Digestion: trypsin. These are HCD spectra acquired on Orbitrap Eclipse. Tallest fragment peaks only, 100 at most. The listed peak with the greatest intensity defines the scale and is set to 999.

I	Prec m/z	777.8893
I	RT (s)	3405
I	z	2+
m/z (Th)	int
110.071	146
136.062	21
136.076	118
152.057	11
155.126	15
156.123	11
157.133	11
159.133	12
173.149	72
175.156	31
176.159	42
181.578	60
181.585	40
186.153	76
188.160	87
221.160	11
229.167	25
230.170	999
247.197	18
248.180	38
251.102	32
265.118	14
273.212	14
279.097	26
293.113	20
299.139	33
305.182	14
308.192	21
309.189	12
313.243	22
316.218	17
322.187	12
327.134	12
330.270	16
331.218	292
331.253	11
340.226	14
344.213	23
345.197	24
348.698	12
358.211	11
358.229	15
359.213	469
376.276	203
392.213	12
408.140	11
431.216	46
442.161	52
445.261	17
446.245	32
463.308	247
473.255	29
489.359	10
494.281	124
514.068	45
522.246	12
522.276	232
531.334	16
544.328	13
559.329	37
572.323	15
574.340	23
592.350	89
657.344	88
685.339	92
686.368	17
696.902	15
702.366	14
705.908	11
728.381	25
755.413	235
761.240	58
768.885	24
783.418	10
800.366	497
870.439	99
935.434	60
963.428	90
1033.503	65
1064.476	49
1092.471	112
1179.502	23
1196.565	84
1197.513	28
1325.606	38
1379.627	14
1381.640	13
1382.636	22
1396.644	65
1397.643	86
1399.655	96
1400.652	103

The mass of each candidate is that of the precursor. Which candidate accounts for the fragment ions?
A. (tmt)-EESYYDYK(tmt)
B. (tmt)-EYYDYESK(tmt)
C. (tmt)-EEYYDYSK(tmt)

Choose B, (tmt)-EYYDYESK(tmt). b and y ions matched in the spectrum: 4 for A, 14 for B and 6 for C.

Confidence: 0.99
Matched peaks: {"136.08": "imm Y", "230.17": "tag ion", "251.10": "internal YD-CO", "265.12": "internal YE-CO", "279.10": "internal YD", "293.11": "internal YE", "299.14": "internal YY-CO", "327.13": "internal YY", "331.22": "a1", "359.21": "b1", "376.28": "y1", "408.14": "internal DYE", "442.16": "internal YYD", "463.31": "y2", "494.28": "a2", "522.28": "b2", "574.34": "y3-H2O", "592.35": "y3", "657.34": "a3", "685.34": "b3", "755.41": "y4", "768.89": "parent-H2O++", "800.37": "b4", "870.44": "y5", "935.43": "a5", "963.43": "b5", "1033.50": "y6", "1064.48": "a6", "1092.47": "b6", "1179.50": "b7", "1196.57": "y7"}